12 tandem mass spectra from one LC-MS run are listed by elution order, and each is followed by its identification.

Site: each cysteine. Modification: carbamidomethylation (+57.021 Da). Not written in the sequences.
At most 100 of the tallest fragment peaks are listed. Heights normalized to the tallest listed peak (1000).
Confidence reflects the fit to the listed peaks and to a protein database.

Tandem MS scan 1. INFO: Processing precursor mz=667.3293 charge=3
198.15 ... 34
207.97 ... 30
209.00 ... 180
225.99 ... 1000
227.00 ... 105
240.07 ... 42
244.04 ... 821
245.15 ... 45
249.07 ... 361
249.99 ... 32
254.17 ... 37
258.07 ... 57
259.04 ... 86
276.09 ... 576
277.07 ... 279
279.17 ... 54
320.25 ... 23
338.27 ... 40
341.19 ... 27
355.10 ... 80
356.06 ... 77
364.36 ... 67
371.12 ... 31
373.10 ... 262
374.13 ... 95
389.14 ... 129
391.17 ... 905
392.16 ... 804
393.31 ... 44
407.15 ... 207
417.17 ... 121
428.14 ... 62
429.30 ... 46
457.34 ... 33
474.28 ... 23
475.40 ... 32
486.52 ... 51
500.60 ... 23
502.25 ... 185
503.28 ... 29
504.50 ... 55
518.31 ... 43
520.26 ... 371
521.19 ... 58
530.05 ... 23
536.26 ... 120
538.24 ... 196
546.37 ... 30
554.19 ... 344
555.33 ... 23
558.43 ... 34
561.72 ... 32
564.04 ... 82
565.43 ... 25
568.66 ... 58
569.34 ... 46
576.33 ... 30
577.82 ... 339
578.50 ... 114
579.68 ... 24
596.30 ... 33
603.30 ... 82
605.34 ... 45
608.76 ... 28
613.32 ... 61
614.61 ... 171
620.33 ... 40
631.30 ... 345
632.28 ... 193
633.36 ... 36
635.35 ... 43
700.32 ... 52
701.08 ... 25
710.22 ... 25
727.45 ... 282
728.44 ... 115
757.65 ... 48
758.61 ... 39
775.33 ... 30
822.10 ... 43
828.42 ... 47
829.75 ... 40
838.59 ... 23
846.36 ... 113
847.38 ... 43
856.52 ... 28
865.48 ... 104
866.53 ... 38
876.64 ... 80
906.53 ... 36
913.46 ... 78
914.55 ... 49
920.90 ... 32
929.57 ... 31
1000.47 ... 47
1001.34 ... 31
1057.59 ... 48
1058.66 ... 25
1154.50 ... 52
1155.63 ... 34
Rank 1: AAQSKDSSAPGSGEPRPKTE
Est. probability: 0.99
Peak annotations:
244.04 → b5++
249.07 → y2
474.28 → y4
520.26 → y10-H2O++
577.82 → y11++
700.32 → y14++
727.45 → y6
728.44 → y6 isotope
775.33 → b8
846.36 → b9
847.38 → b9 isotope
865.48 → y17++
913.46 → y8
914.55 → y8 isotope
929.57 → y18++
1057.59 → y10
1058.66 → y10 isotope
1154.50 → y11
1155.63 → y11 isotope

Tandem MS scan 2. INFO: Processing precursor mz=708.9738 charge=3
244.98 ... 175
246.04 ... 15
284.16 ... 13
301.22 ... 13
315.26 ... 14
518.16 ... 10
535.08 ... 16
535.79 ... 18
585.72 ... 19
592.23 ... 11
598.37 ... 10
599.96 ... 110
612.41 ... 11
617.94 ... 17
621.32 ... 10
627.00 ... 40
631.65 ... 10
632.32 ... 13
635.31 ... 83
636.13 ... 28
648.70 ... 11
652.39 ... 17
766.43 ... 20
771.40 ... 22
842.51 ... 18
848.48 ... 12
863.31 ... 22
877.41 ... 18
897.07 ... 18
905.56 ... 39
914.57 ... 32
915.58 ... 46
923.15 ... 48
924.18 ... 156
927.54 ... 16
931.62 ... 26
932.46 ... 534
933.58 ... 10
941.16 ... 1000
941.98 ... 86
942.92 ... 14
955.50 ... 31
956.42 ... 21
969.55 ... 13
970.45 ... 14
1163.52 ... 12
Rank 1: SVYKNQNQGNESSGDNSAPE
Est. probability: 0.90
Peak annotations:
244.98 → y2
863.31 → y9
905.56 → b17++
941.16 → b18++

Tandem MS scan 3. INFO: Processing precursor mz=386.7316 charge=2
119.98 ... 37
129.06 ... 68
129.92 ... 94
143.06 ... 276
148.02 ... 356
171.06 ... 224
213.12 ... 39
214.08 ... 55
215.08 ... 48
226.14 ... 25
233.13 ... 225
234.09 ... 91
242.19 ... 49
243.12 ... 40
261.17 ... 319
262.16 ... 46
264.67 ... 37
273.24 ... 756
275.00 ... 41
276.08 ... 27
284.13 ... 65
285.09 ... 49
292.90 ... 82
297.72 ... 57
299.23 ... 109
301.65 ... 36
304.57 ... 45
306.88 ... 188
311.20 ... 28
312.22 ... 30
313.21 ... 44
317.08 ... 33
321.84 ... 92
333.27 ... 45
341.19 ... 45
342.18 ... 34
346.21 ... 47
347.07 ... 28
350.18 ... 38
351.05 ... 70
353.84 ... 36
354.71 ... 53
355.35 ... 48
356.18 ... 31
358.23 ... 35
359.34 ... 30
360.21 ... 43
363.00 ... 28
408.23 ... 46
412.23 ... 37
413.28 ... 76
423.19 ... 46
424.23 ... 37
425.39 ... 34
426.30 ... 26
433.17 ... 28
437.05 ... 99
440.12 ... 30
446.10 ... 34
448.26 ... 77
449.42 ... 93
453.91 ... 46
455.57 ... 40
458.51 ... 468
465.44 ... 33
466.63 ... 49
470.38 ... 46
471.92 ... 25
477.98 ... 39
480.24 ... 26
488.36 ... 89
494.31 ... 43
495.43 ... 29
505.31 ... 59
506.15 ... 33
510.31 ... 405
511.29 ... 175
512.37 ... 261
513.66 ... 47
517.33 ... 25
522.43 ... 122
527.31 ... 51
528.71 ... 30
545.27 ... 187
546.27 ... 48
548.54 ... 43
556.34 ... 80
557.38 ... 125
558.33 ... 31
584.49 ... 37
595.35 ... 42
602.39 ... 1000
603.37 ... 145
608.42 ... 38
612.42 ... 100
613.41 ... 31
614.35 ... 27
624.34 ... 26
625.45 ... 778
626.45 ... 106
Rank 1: GLNKVLE
Est. probability: 0.99
Peak annotations:
143.06 → a2
148.02 → y1
171.06 → b2
261.17 → y2
360.21 → y3
413.28 → b4
488.36 → y4
494.31 → b5-H2O
512.37 → b5
602.39 → y5
603.37 → y5 isotope
608.42 → b6-NH3
625.45 → b6
626.45 → b6 isotope

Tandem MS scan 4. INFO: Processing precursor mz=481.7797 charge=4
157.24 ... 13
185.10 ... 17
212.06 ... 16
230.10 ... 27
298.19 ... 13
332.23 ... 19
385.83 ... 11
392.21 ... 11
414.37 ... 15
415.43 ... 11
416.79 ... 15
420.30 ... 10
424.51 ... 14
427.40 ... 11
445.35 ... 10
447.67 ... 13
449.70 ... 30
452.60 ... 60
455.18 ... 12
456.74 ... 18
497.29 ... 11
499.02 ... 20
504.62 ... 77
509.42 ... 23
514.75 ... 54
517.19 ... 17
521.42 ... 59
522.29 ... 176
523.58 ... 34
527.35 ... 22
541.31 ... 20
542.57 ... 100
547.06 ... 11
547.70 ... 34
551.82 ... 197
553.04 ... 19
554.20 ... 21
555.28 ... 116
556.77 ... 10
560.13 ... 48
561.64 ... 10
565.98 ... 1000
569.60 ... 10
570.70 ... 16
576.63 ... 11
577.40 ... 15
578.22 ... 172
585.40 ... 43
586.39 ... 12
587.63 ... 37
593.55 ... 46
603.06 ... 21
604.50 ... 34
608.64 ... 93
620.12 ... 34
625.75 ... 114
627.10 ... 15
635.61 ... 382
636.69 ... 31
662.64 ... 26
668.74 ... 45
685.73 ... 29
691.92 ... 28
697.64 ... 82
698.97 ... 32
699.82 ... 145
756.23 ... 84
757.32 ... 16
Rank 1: TKALLKDLNARDAPLRE
Est. probability: 0.99
Peak annotations:
230.10 → b2
509.42 → b5-H2O
521.42 → y9++
527.35 → b5
565.98 → y15+++
578.22 → y10++
585.40 → y5
586.39 → y5 isotope
608.64 → y16+++
635.61 → y11++
699.82 → y12++
756.23 → y13++

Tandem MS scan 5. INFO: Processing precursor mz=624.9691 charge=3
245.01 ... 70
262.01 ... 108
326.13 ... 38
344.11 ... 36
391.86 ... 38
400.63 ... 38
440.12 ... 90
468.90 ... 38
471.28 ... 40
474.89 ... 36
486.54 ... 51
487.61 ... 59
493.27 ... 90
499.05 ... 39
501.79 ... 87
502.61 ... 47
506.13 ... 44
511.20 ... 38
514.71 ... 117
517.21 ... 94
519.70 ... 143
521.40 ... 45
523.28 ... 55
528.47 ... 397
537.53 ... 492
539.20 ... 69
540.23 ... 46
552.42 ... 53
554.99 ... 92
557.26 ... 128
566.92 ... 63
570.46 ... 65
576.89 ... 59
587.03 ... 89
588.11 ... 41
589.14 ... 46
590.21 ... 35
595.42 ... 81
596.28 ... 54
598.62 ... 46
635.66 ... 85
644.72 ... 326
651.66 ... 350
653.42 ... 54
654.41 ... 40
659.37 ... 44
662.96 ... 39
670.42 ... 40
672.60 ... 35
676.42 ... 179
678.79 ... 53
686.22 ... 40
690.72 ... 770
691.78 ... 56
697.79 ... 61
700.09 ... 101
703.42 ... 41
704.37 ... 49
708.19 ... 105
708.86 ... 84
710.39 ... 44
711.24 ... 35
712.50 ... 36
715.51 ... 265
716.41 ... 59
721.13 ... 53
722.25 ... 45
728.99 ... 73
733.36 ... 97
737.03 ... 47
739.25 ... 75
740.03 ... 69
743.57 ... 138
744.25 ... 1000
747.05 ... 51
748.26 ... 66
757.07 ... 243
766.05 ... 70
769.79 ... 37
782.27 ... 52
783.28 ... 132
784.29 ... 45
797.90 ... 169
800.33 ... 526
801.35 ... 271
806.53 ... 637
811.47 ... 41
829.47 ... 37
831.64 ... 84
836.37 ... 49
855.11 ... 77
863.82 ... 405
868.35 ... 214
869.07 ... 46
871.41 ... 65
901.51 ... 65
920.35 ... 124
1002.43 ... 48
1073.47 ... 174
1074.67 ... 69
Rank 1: TSSQIGKDNAAPVENVNE
Est. probability: 0.99
Peak annotations:
262.01 → y2
501.79 → b10++
517.21 → b5
528.47 → b11-H2O++
537.53 → b11++
557.26 → b6-NH3
635.66 → b13++
690.72 → b14-H2O++
700.09 → b14++
703.42 → y6
757.07 → b15++
783.28 → y7-NH3
784.29 → y7-NH3 isotope
800.33 → y7
801.35 → y7 isotope
806.53 → b16++
863.82 → b17++
871.41 → y8
1002.43 → b10
1073.47 → b11
1074.67 → b11 isotope

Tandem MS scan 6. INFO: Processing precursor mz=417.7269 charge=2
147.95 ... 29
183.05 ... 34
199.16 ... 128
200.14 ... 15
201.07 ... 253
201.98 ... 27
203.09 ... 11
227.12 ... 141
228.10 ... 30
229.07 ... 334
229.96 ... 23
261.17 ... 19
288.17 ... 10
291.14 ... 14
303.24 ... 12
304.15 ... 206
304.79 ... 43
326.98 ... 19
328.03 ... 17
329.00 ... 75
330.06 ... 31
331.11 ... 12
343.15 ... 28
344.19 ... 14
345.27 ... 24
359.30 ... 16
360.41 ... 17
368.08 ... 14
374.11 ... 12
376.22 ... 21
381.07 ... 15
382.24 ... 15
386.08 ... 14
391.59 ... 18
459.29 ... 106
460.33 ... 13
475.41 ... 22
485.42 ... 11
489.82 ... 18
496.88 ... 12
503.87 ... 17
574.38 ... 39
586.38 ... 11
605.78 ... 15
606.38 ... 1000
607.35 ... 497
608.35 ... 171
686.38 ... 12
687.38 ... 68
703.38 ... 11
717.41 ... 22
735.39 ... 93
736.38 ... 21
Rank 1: VEFNRGL
Est. probability: 0.95
Peak annotations:
201.07 → a2
229.07 → b2
304.15 → y5++
345.27 → y3
376.22 → b3
459.29 → y4
460.33 → y4 isotope
606.38 → y5
607.35 → y5 isotope
717.41 → y6-H2O
735.39 → y6
736.38 → y6 isotope

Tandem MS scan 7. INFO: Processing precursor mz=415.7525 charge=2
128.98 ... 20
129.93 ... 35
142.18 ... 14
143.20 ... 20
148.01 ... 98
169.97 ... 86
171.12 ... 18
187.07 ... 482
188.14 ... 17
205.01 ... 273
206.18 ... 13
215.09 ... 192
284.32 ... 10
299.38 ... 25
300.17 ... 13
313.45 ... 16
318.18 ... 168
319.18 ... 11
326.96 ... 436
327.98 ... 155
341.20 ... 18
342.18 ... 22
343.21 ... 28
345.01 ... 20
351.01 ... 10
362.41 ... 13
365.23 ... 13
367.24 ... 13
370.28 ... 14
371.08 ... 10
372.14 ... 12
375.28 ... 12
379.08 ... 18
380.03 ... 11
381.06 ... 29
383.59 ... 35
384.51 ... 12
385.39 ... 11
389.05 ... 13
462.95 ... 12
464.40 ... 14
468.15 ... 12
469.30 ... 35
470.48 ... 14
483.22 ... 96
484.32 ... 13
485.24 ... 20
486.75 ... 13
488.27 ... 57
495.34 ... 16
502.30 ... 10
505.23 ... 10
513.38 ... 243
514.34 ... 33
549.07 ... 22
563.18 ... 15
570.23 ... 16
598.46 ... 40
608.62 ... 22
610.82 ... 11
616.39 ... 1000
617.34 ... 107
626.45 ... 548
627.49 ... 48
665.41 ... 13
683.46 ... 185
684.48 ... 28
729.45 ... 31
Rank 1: TLKAVLGE
Est. probability: 0.99
Peak annotations:
148.01 → y1
187.07 → a2
205.01 → y2
215.09 → b2
318.18 → y3
342.18 → b7++
343.21 → b3
488.27 → y5
513.38 → b5
514.34 → b5 isotope
616.39 → y6
617.34 → y6 isotope
626.45 → b6
627.49 → b6 isotope
683.46 → b7
684.48 → b7 isotope
729.45 → y7

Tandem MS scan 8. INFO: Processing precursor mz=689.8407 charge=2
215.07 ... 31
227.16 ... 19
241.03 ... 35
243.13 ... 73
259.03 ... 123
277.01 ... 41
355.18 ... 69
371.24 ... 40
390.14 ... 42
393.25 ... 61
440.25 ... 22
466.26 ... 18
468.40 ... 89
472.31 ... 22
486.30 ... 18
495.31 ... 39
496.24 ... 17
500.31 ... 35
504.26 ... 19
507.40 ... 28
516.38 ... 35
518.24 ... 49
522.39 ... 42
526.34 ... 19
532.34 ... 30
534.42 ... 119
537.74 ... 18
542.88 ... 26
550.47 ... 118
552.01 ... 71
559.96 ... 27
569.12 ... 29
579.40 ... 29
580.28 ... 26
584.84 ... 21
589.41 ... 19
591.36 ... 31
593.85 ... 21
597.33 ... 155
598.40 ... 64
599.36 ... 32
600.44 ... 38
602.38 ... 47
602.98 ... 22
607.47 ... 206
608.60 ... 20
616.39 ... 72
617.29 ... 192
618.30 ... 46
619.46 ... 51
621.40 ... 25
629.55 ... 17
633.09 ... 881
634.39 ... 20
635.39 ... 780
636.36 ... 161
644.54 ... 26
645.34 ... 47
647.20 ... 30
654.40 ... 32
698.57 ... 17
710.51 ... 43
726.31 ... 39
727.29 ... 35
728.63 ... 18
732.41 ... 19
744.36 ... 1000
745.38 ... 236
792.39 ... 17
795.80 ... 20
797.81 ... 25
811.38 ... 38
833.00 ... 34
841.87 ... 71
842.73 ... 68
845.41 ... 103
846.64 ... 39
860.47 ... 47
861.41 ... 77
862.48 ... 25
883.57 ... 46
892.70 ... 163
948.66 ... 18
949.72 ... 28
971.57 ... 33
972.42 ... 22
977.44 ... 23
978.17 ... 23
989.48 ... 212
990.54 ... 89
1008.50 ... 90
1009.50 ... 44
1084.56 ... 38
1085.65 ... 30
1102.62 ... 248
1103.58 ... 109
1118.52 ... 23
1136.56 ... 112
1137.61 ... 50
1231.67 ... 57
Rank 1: IEKYTPEQIEE
Est. probability: 0.99
Peak annotations:
215.07 → a2
243.13 → b2
259.03 → y2-H2O
371.24 → b3
390.14 → y3
500.31 → y4-H2O
516.38 → b4-H2O
518.24 → y4
534.42 → b4
607.47 → b10-H2O++ or a5
617.29 → b5-H2O
633.09 → y10++
635.39 → b5
636.36 → b5 isotope
726.31 → y6-H2O
732.41 → b6
744.36 → y6
745.38 → y6 isotope
845.41 → y7
861.41 → b7
862.48 → b7 isotope
971.57 → b8-H2O
989.48 → b8
990.54 → b8 isotope
1008.50 → y8
1009.50 → y8 isotope
1084.56 → b9-H2O
1102.62 → b9
1103.58 → b9 isotope
1118.52 → y9-H2O
1136.56 → y9
1137.61 → y9 isotope
1231.67 → b10

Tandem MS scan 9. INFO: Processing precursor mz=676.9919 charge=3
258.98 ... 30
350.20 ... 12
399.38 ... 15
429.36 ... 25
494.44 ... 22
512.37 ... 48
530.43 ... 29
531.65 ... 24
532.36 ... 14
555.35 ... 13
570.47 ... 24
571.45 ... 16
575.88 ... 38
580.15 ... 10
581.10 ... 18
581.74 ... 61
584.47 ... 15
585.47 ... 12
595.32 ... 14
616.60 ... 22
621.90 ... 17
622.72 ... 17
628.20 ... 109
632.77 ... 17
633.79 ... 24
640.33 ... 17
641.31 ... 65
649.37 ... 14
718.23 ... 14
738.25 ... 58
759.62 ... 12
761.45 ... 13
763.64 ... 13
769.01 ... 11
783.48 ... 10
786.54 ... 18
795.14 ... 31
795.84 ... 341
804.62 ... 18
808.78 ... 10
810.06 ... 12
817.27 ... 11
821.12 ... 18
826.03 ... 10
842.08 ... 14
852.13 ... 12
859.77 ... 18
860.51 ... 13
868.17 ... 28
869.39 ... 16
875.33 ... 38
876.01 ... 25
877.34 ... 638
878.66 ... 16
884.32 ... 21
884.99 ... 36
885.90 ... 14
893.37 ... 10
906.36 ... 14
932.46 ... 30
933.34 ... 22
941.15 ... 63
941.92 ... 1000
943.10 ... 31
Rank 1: YFQRPITRVPTDDYEE
Est. probability: 0.99
Peak annotations:
628.20 → b15+++
795.84 → y13++ or b13++
877.34 → b14++
932.46 → b15-H2O++
941.92 → b15++

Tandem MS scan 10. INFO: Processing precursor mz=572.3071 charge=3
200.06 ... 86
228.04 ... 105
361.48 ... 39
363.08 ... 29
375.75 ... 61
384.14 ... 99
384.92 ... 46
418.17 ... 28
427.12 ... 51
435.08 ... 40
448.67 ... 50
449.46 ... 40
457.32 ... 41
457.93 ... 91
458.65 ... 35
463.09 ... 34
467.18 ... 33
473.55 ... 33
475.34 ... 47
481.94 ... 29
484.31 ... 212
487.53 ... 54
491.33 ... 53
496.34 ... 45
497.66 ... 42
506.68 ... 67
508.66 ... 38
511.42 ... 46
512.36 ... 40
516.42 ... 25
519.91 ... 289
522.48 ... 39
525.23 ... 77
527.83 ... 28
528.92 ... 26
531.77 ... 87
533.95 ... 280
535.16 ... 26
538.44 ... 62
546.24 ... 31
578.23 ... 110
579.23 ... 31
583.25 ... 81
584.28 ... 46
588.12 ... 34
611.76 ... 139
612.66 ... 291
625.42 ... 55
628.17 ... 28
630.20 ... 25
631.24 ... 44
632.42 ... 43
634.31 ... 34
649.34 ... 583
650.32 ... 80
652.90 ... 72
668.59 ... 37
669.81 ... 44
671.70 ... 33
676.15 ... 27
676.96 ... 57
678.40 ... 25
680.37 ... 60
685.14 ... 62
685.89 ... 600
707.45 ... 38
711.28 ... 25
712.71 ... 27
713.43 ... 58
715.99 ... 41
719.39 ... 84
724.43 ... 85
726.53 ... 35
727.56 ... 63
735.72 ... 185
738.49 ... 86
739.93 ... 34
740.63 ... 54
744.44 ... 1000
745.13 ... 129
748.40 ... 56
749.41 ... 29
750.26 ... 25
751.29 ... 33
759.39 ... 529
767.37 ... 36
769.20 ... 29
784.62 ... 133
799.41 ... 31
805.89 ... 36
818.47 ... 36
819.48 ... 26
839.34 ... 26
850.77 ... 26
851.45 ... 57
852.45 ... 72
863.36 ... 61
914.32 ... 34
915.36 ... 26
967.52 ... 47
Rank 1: NLGARLVQDVASKTNE
Est. probability: 0.99
Peak annotations:
200.06 → a2
228.04 → b2
363.08 → y3
484.31 → b9++ or a5
533.95 → b10++
578.23 → y5
579.23 → y5 isotope
612.66 → b12++
625.42 → b6
649.34 → y6
650.32 → y6 isotope
724.43 → b7
744.44 → y14++
748.40 → y7
749.41 → y7 isotope
784.62 → b15++
852.45 → b8
863.36 → y8
967.52 → b9

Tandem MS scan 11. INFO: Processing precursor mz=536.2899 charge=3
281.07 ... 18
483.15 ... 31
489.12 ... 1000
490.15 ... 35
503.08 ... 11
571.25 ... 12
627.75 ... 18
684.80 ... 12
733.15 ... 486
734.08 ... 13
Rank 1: AAPNLLVLTRHGESE
Est. probability: 0.90
Peak annotations:
483.15 → y13-H2O+++
489.12 → y13+++
733.15 → y13++

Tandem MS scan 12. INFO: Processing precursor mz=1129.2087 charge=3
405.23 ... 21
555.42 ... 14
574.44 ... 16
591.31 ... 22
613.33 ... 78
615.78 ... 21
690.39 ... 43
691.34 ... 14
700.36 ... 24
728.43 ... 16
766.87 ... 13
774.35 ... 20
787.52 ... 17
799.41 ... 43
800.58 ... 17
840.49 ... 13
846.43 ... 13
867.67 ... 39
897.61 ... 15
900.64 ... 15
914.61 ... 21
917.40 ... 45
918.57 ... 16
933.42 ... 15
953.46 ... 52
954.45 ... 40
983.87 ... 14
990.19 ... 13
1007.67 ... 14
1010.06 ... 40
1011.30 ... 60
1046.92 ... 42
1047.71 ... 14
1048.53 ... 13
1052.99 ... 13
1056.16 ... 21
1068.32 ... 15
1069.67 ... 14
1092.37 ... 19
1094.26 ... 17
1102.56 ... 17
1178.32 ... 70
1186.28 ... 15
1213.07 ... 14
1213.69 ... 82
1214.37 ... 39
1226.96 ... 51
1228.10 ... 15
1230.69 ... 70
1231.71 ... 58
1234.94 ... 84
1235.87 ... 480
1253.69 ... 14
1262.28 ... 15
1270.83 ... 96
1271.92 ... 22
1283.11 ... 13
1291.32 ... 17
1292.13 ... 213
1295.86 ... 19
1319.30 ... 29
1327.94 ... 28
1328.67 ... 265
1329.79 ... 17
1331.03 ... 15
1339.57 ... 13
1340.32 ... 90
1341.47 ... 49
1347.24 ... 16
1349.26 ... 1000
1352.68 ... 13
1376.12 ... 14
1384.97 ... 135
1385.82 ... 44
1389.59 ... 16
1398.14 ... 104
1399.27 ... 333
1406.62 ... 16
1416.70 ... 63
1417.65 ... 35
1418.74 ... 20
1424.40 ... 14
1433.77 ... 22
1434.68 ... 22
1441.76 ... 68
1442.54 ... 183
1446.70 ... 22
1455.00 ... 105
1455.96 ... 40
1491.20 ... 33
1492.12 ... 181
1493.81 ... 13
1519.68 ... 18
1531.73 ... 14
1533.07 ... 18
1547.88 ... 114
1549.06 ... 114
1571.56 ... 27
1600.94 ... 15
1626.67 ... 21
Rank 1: YQLVNIDDGYLNLMTTDGTTKDDVRLPEGE
Est. probability: 0.99
Peak annotations:
405.23 → b3
700.36 → y6
799.41 → y7
800.58 → y7 isotope
867.67 → y16++
914.61 → y8
1270.83 → y23++
1384.97 → y25++
1416.70 → y13
1417.65 → y13 isotope
1441.76 → y26++
1491.20 → y27++
1547.88 → y28++

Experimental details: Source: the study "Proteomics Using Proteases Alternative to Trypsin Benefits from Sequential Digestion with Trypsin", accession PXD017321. Species of origin: Schizosaccharomyces pombe OY26. The sample: strain: oy26; material: whole cell lysate; extract: in-gel digest with GluC. Digestion protease: Glu-C. Mass spectrometer LTQ Orbitrap Elite, fragmentation CID. The fragment scans are low resolution (about ±0.5 m/z).